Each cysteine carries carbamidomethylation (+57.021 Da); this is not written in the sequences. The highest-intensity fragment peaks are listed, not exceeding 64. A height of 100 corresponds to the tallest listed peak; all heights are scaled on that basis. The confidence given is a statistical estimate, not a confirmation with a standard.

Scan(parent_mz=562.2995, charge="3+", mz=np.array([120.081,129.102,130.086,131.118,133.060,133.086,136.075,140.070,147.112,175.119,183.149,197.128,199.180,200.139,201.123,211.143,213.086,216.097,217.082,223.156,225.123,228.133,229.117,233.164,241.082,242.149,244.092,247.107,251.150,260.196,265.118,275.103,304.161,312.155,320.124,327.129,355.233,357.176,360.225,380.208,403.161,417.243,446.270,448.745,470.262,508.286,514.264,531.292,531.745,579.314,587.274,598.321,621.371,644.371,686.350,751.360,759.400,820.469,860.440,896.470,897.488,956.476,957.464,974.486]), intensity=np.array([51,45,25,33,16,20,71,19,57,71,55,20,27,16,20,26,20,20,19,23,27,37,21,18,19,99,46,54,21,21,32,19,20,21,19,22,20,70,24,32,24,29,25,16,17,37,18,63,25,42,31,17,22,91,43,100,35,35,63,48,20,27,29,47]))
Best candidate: LQIDQINTDLNLER - 99%
Theoretical neutral mass: 1683.8792 Da | Explained intensity: 35% | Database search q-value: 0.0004 | Organism: Rattus norvegicus | Cleavage: one end was not made by the enzyme | Residues the ladder does not order: L1-Q2
Peak identities: 242.149 = b2, 644.371 = y5, 175.119 = y1, 357.176 = internal-QID, 531.292 = y4, 860.440 = y7, 974.486 = y8, 759.400 = y6, 380.208 = y6 2+, 417.243 = y3, 957.464 = y8-NH3, 956.476 = y8-H2O, 225.123 = b2-NH3, 304.161 = y2, 355.233 = b3, 514.264 = y4-NH3, 598.321 = b5, 470.262 = b4

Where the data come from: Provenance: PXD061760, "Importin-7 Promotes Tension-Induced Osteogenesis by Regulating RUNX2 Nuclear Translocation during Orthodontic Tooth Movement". Origin (species): Rattus norvegicus. Experimental condition: material: bone marrow mesenchymal stem cells (lysate); pull-down: IgG control; extract: immunoprecipitate. The digesting enzyme was trypsin. Measurements were performed with Q Exactive as the instrument. The software merged each recognised isotope cluster into one peak at charge 1.